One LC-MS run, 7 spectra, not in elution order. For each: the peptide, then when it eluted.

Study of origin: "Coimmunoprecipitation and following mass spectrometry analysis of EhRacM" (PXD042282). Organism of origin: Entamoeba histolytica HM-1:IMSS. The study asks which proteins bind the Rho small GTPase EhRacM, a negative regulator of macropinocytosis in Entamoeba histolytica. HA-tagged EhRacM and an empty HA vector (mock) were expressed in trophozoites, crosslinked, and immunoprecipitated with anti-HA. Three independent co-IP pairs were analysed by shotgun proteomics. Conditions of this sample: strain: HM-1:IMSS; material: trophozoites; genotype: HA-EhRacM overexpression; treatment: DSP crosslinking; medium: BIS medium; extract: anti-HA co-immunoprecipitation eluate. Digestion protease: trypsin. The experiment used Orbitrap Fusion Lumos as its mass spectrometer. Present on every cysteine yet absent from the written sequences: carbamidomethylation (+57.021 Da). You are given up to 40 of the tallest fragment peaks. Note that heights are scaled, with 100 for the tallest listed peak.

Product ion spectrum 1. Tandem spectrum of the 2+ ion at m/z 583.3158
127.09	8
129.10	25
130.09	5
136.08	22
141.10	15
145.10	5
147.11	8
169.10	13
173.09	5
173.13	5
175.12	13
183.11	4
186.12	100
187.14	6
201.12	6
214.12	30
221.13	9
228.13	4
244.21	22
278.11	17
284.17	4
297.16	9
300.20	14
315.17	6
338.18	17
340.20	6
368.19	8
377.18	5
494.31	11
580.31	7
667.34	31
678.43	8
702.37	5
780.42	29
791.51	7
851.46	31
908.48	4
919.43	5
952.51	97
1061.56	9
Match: NVTALSLEYR
Confidence in the match: 0.99
Fragment assignments:
mz,ion
186.12,a2
952.51,y8
667.34,y5
851.46,y7
214.12,b2
780.42,y6
136.08,imm Y
338.18,y2
175.12,y1
297.16,b3-H2O
368.19,b4-H2O
580.31,y4
201.12,int VT
315.17,b3
145.10,int TA-CO
173.13,int VT-CO
173.09,int TA
183.11,int VT-H2O
RT: 57.1 min

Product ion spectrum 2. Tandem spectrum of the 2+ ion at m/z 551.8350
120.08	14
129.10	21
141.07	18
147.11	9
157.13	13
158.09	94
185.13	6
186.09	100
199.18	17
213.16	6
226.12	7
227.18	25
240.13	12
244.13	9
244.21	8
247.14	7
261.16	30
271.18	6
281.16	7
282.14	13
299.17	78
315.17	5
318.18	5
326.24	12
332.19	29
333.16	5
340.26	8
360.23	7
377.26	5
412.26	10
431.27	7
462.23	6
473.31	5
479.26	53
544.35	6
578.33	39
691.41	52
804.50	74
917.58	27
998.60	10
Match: NAILLVFANK
Confidence in the match: 0.99
Fragment assignments:
mz,ion
186.09,b2
158.09,a2
299.17,b3
804.50,y7
479.26,y4
691.41,y6
578.33,y5
261.16,y2
332.19,y3
917.58,y8
227.18,int IL
129.10,y1-H2O
199.18,int IL-CO
120.08,imm F
282.14,b3-NH3
157.13,int AI-CO
326.24,int LLV
412.26,b4
244.13,y2-NH3
147.11,y1
340.26,int ILL
360.23,int LVF
281.16,b3-H2O
431.27,int LVFA
247.14,int VF
185.13,int AI
271.18,a3
213.16,int LV
462.23,y4-NH3
473.31,int LLVF
315.17,y3-NH3
318.18,int VFA
333.16,int FAN
RT: 72.8 min

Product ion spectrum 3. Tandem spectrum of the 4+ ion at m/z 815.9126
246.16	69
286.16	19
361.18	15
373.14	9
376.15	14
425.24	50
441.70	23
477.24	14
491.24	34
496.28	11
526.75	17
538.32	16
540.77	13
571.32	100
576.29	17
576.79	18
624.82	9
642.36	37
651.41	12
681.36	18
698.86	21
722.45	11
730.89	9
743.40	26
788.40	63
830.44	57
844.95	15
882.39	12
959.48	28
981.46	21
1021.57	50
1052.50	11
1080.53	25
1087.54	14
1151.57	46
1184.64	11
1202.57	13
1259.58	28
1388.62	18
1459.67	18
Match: HDKSDAIDVVAPLVDIIAEGDQESTAPIDAR
Confidence in the match: 0.99
Fragment assignments:
mz,ion
571.32,y5
246.16,y2
788.40,b15 2+
830.44,y8
425.24,int PLVD
1151.57,b11
642.36,y6
491.24,b9 2+
959.48,y9
1259.58,y12
743.40,y7
1080.53,b10
441.70,b8 2+
981.46,b9
286.16,y5 2+
576.79,b11 2+ isotope
1388.62,y13
681.36,b13 2+
1459.67,y14
576.29,b11 2+
538.32,int PLVDI
844.95,b16 2+
361.18,y3
1087.54,y10
540.77,b10 2+
1202.57,y11
651.41,int PLVDII
882.39,b8
373.14,int DQE
730.89,b14 2+
624.82,b12 2+
RT: 86.3 min

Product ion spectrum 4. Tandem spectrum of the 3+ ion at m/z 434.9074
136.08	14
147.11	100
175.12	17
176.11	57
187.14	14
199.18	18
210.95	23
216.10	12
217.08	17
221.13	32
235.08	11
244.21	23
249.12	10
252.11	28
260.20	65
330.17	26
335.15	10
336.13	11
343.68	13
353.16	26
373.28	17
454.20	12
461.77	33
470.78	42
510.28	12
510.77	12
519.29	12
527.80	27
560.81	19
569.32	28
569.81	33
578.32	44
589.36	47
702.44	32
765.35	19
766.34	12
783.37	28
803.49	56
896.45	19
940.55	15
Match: FTNHTLSEILK
Confidence in the match: 0.99
Fragment assignments:
mz,ion
147.11,y1
260.20,y2
803.49,y7
589.36,y5
578.32,y10 2+
470.78,y8 2+
461.77,y8-H2O 2+
569.81,y10-NH3 2+
221.13,a2
702.44,y6
252.11,int NH
569.32,y10-H2O 2+
527.80,y9 2+
353.16,int TNH
330.17,int LSE
217.08,int SE
373.28,y3
940.55,y8
187.14,y3 2+
216.10,int TN
519.29,y9-NH3 2+
454.20,int TNHT
249.12,b2
335.15,int TNH-H2O
RT: 58.2 min

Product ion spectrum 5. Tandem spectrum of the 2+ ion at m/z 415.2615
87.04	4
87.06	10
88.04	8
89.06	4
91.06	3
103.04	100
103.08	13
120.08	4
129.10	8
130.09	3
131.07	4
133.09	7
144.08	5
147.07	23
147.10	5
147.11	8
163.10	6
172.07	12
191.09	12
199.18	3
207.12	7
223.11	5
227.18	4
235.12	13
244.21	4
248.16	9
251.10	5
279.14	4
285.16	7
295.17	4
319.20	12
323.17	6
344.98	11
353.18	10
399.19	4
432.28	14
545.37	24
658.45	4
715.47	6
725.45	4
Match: NGLLLATK
Confidence in the match: 0.99
Fragment assignments:
mz,ion
545.37,y5
432.28,y4
172.07,b2
319.20,y3
87.06,a1
248.16,y2
147.11,y1
129.10,y1-H2O
285.16,b3
715.47,y7
144.08,a2
658.45,y6
130.09,y1-NH3
RT: 47.2 min

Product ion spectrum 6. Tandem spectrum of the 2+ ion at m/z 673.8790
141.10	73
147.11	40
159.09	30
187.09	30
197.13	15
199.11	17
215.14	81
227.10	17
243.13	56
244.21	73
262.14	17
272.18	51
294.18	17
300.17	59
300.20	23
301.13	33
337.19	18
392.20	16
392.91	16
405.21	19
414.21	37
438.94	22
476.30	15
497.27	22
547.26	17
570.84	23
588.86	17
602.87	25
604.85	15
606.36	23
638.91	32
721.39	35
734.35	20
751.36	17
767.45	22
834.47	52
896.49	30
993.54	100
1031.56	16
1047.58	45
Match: LWNVLDAIQFK
Confidence in the match: 0.99
Fragment assignments:
mz,ion
300.17,b2
834.47,y7
272.18,a2
1047.58,y9
147.11,y1
414.21,b3
721.39,y6
159.09,imm W
606.36,y5
405.21,y3-NH3
294.18,y2
RT: 86.8 min

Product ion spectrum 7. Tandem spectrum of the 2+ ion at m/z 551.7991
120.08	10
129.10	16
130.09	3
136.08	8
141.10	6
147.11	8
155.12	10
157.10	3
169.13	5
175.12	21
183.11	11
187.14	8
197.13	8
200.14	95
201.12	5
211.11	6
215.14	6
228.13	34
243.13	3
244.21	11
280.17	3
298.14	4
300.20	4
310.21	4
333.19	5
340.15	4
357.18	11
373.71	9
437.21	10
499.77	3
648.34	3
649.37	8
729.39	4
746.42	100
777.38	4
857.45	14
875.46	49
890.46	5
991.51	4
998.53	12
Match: NIEPVLFDR
Confidence in the match: 0.99
Fragment assignments:
mz,ion
746.42,y6
200.14,a2
875.46,y7
228.13,b2
175.12,y1
857.45,y7-H2O
357.18,b3
437.21,y3
120.08,imm F
373.71,y6 2+
197.13,int PV
649.37,y5
215.14,int IE-CO
211.11,b2-NH3
169.13,int PV-CO
340.15,b3-NH3
729.39,y6-NH3
310.21,int PVL
243.13,int IE
RT: 63.2 min